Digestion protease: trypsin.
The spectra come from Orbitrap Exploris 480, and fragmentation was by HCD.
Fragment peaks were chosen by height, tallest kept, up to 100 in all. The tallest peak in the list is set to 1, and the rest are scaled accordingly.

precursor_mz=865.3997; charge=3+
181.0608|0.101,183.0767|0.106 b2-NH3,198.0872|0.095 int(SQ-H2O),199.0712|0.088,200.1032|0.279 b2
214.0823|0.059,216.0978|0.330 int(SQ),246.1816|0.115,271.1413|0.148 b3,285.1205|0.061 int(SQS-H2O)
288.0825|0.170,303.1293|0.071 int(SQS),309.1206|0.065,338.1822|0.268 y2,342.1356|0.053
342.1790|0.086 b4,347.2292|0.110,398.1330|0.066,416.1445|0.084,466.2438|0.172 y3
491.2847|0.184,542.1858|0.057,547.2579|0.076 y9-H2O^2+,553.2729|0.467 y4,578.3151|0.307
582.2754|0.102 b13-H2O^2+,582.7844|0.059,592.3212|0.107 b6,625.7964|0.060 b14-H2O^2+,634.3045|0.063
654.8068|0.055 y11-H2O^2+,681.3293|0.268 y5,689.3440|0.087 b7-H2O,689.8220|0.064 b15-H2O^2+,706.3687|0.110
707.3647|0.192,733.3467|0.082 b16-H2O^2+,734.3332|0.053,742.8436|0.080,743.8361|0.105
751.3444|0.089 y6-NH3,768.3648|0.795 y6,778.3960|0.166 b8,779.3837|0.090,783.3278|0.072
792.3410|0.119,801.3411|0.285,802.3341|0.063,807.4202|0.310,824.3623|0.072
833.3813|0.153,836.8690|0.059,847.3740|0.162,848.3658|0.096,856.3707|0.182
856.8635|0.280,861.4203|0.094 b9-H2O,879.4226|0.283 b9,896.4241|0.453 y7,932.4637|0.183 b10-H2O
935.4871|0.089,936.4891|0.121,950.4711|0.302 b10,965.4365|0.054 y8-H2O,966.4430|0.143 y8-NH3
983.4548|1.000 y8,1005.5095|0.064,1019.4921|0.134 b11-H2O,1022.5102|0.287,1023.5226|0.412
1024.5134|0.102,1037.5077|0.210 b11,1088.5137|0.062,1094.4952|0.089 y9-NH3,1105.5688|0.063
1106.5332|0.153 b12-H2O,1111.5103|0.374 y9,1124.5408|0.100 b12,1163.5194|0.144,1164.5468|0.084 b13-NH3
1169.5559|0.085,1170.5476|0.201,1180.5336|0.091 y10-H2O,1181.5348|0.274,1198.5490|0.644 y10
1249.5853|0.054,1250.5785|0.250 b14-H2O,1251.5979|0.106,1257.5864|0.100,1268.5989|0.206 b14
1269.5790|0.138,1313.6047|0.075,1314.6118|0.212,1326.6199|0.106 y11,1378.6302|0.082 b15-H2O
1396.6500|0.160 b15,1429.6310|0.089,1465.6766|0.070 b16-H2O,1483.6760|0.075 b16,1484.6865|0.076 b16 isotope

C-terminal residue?
Arginine, i.e. R.

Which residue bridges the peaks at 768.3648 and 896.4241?
Taking the difference yields 128.0593, in agreement with glutamine (Q), residue mass 128.0586.

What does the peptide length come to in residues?
25 residues long.

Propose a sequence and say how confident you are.
AQAAIHDATASSGSQSQSQSQSQYR
How sure: 99%
Alternatives: none

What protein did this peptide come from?
Group 3 late-embryogenesis abundant protein, mitochondrial (RvLEAM, A0A0E4AVP3, Ramazzottius varieornatus), residues 220 to 244.

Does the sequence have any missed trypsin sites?
None were missed.